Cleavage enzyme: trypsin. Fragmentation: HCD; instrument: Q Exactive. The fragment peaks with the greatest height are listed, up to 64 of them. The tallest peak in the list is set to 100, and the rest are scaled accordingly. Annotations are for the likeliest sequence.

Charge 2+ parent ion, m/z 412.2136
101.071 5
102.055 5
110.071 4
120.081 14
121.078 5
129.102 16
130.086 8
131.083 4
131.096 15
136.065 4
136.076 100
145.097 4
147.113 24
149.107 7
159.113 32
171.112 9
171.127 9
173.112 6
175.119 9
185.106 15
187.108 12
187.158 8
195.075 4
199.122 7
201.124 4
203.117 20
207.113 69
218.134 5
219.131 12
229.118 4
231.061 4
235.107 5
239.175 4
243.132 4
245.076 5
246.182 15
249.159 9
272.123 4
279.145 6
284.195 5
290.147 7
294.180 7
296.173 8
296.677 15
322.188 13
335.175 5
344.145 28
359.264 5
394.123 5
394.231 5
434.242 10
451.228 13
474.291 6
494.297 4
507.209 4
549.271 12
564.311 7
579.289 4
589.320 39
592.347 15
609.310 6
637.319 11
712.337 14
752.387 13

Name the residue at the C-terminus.
Lysine (K).

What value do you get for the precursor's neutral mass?
Take the m/z, subtract 1.00728, multiply what remains by 2, and you get 822.413 Da.

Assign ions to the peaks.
{"129.102": "y1-18", "130.086": "y1-17", "136.076": "immonium Y", "147.113": "y1", "207.113": "a2", "235.107": "b2", "246.182": "y2", "344.145": "internal DDL", "359.264": "y3", "394.123": "internal YDD", "474.291": "y4", "507.209": "internal YDDL", "589.320": "y5", "752.387": "y6"}

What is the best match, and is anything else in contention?
AYDDLVK
P(correct): 0.99
Probably co-isolated: IYDVGMK [z=2] - y3 335.175, y4 434.242, y5 549.271, y6 712.337